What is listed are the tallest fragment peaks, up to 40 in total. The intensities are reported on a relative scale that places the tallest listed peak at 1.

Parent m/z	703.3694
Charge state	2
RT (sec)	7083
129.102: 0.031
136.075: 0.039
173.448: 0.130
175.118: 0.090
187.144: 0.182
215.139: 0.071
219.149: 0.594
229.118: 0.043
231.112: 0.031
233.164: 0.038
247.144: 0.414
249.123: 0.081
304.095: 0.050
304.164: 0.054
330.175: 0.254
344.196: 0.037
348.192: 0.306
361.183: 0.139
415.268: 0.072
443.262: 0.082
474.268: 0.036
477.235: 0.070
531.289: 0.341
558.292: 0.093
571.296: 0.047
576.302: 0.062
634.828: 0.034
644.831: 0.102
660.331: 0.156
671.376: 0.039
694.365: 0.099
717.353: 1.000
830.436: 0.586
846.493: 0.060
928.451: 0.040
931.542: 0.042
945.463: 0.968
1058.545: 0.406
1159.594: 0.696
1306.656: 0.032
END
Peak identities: 175.118 y1, 304.164 y2, 361.183 y3, 474.268 y4, 531.289 y5, 660.331 y6, 717.353 y7, 830.436 y8, 945.463 y9, 1058.545 y10, 1159.594 y11, 1306.656 y12, 247.144 b2, 348.192 b3, 576.302 b5, 571.296 y11-H2O(2+), 644.831 y12-H2O(2+), 443.262 b4-H2O, 558.292 b5-H2O, 671.376 b6-H2O, 219.149 a2, 694.365 precursor-H2O(2+), 187.144 int(TL-CO), 215.139 int(TL), 229.118 int(LD), 231.112 int(FT-H2O), 249.123 int(FT), 477.235 int(FTLD)
Hits: {"VFTLDLGEGLGER": "very high, 99%"}
Modified residues: none
Molecular formula: C62H100N16O21
Calculated mass: 1404.7249 Da
Mass error: -0.5 ppm
Matched intensity: 89%
Bond coverage: 12 of 12
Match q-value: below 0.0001

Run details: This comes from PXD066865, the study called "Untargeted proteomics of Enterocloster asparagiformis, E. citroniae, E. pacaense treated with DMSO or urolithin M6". Sample conditions: material: cell lysate; treatment: vehicle (DMSO); time: 4 h. The protein sample was treated with trypsin for digestion. Spectra from Orbitrap Fusion.